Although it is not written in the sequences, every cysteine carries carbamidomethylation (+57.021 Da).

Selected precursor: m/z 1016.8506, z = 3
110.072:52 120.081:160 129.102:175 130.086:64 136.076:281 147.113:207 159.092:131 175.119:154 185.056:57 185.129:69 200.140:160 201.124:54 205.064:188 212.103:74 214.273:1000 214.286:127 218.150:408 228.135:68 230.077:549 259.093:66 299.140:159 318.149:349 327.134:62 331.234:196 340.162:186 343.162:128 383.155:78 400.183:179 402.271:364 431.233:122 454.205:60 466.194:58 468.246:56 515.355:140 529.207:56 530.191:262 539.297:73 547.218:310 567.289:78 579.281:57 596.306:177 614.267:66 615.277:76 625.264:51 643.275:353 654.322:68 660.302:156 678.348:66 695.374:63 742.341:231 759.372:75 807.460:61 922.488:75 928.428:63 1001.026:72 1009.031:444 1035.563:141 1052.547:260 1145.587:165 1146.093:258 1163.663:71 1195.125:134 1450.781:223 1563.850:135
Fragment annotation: {"147.113": "y1 +K", "218.150": "y2 +A", "331.234": "y3 +I", "402.271": "y4 +A", "515.355": "y5 +I", "807.460": "y7 +EY", "922.488": "y8 +D", "1035.563": "y9 +L", "1163.663": "y10 +K", "1450.781": "y13 +SEA", "1563.850": "y14 +L", "1009.031": "y18 2+", "1052.547": "y19 2+ +S", "1145.587": "y20 2+ +W", "1195.125": "y21 2+ +V", "230.077": "b2 +DN", "343.162": "b3 +L", "400.183": "b4 +G", "547.218": "b5 +M(ox)", "660.302": "b6 +L", "759.372": "b7 +V", "129.102": "y1-H2O", "130.086": "y1-NH3", "200.140": "y2-H2O", "201.124": "y2-NH3", "383.155": "b4-NH3", "529.207": "b5-H2O", "530.191": "b5-NH3", "596.306": "b6-CH4SO", "643.275": "b6-NH3", "695.374": "b7-CH4SO", "742.341": "b7-NH3", "928.428": "b8-NH3", "185.129": "IA internal", "205.064": "GM(ox) internal", "212.103": "PN internal", "228.135": "NL internal", "318.149": "LGM(ox) internal", "340.162": "PNQ internal", "431.233": "LGM(ox)L internal", "454.205": "PNQN internal", "567.289": "PNQNL internal", "654.322": "PNQNLS internal", "136.076": "Imm-Y", "159.092": "Imm-W", "1146.093": "y20 2+ isotope"}
Possible identities:
1. DNLGM(ox)LVWSPNQNLSEAKLDEYIAIAK (almost certain, 99%)
Calculated mass: 3047.5274 Da | Share of listed intensity explained: 77% | Bond coverage: 19 of 26 | Species: Homo sapiens | Neutral mass: 3047.530 Da | Stretches of unproven order: D1-N2, P10-N13, S15-A17, E21-Y22

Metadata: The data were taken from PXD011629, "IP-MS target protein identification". Sample details: material: SDS-PAGE gel band of immunoprecipitate; treatment: immunoprecipitation with monoclonal antibody; extract: antibody pull-down, in-gel digest. Peptides were produced with trypsin as the protease. Fragmentation technique: HCD.